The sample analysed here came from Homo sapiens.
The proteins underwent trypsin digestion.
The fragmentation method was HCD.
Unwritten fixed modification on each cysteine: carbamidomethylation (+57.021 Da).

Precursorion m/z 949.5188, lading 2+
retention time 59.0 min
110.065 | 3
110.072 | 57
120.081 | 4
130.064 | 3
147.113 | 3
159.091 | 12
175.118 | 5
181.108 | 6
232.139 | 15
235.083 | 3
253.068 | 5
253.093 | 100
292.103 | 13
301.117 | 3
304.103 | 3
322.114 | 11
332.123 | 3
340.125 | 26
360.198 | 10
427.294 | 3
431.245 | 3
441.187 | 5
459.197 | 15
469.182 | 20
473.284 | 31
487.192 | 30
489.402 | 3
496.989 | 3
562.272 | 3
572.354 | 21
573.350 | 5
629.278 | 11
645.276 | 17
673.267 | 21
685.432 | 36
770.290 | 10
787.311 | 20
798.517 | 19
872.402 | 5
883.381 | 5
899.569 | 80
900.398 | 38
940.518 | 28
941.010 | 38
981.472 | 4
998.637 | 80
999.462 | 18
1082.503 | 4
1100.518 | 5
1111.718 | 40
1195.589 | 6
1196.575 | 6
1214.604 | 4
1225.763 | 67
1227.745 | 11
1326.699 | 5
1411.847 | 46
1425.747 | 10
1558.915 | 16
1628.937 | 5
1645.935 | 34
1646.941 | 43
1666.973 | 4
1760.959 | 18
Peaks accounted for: y1+ = 175.12, y2+ = 232.14, y3+ = 360.20, y4+ = 473.28, y5+ = 572.35, y6+ = 685.43, y7+ = 798.52, y8+ = 899.57, y9+ = 998.64, y10+ = 1111.72, y11+ = 1225.76, y12+ = 1411.85, y13+ = 1558.92, y14+ = 1645.94, y15+ = 1760.96, b2+ = 253.09, b3+ = 340.13, b4+ = 487.19, b5+ = 673.27, b6+ = 787.31, b7+ = 900.40, b8+ = 999.46, b9+ = 1100.52, b11+ = 1326.70, b12+ = 1425.75, y14-NH3+ = 1628.94, b2-H2O+ = 235.08, b3-H2O+ = 322.11, b4-H2O+ = 469.18, b6-NH3+ = 770.29, b7-NH3+ = 883.38, b8-H2O+ = 981.47, b9-H2O+ = 1082.50, b10-H2O+ = 1195.59, b10-NH3+ = 1196.58, a4+ = 459.20, a5+ = 645.28, a7+ = 872.40, p-H2O++ = 940.52, p-NH3++ = 941.01, LVTI internal = 427.29, imm. H = 110.07, imm. F = 120.08, imm. W = 159.09, y14+ isotope = 1646.94
Top hit: HDSFWNLVTILVLQGR
Estimated confidence: very high
PTMs: none | Calculated mass: 1897.0210 Da | Precursor error: +1.1 ppm | Intensity explained: 92% | Bond coverage: 15 of 15 | Species: Homo sapiens | Measured neutral mass: 1897.023 Da